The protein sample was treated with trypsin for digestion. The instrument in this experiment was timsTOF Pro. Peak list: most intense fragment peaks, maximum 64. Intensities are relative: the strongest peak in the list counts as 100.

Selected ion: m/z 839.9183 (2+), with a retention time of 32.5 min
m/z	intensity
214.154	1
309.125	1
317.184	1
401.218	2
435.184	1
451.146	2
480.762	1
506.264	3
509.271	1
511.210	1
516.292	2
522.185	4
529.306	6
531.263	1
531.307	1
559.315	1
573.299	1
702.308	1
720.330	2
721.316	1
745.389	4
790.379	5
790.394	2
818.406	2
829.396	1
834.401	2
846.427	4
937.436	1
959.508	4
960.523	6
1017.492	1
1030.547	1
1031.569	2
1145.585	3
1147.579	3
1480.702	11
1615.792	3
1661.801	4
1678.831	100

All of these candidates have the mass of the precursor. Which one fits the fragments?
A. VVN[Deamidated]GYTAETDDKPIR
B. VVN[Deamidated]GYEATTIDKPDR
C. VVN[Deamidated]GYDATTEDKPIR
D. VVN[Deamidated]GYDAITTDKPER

Answer: D (VVN[Deamidated]GYDAITTDKPER).

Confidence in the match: 0.95
Assignments:
1678.83: p
1480.70: y13
529.31: y4
790.38: y14²⁺
846.43: y7
959.51: y8
745.39: y6
1145.59: y10
401.22: y3
451.15: N[Deamidated]GYD internal
720.33: b7
1030.55: y9
702.31: b7-H2O
1017.49: b10-H2O
573.30: y10²⁺
829.40: y7-NH3